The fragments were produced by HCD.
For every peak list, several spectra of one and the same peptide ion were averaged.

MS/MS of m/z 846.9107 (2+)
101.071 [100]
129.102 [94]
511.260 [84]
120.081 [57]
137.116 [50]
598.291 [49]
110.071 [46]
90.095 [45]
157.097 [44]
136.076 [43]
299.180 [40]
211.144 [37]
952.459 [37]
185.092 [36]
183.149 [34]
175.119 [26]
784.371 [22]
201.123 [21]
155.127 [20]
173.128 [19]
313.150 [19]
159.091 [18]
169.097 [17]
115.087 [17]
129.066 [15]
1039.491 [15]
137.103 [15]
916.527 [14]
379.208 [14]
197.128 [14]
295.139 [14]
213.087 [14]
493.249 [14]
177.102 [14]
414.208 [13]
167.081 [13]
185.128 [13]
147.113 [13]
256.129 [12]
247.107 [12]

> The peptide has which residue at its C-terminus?
K, lysine.

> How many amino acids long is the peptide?
The peptide is 16 residues long.

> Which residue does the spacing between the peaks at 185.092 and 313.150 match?
Peak-to-peak difference 128.058; matches glutamine (Q), residue mass 128.059.

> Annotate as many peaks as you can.
y1 +K(+8.01) 155.13; y3 +GS 299.18; y4 +D 414.21; y5 +P 511.26; y6 +S 598.29; y7 +W 784.37; y9 +PA 952.46; y10 +S 1039.49; b2 +SP 185.09; b3 +Q 313.15; y1-H2O 137.12; y5-H2O 493.25; b2-H2O 167.08; b3-H2O 295.14; a2 157.10; SPA internal 256.13; Q immonium 101.07; W immonium 159.09

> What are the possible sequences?
#1 SPQPLMSPAWSPDGSK(+8.01) (prob. 0.99)

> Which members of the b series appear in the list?
b2 and b3.